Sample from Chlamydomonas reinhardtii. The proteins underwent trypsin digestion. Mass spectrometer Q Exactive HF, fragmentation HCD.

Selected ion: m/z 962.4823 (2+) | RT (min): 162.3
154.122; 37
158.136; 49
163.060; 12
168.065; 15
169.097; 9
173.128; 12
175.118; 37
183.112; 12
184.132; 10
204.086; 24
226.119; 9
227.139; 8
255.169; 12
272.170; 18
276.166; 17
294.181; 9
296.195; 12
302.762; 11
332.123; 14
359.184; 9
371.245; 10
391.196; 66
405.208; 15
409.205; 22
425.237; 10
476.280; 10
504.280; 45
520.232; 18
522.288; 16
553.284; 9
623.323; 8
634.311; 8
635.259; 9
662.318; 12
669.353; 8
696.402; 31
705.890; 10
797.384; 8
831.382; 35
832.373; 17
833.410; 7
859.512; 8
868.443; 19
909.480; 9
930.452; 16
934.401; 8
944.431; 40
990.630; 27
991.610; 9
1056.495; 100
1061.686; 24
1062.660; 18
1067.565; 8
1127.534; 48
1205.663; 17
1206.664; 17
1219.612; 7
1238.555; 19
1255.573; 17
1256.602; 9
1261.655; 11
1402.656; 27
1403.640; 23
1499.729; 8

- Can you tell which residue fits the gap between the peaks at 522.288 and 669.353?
  Gap of 147.065 observed, consistent with residue mass 147.068 for phenylalanine (F).

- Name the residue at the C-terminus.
  Arginine, R.

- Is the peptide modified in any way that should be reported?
  Yes, this peptide carries cyclisation to pyroglutamate on the N-terminus.

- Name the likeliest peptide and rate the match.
  1. [-17.0265]-QPLSLFQAPQPVDDTER (99%)

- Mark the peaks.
  y1 (175.12) | y3 (405.21) | y4 (520.23) | y5 (635.26) | y7 (831.38) | y9 (1056.50) | y10 (1127.53) | y11 (1255.57) | y12 (1402.66) | b4 (409.21) | b5 (522.29) | b6 (669.35) | b8 (868.44) | y11-NH3 (1238.56) | b4-H2O (391.20) | b5-H2O (504.28) | a3 (294.18) | int(AP) (169.10) | int(PQ) (226.12)

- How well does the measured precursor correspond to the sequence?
  Calc. m/z 962.4760, error +6.6 ppm.

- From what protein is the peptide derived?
  Phosphodiesterase (CHLRE_14g617700v5, A0A2K3CXS8), residues 784 to 800.

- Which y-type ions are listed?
  y1, y3, y4, y5, y7, y9, y10, y11 and y12.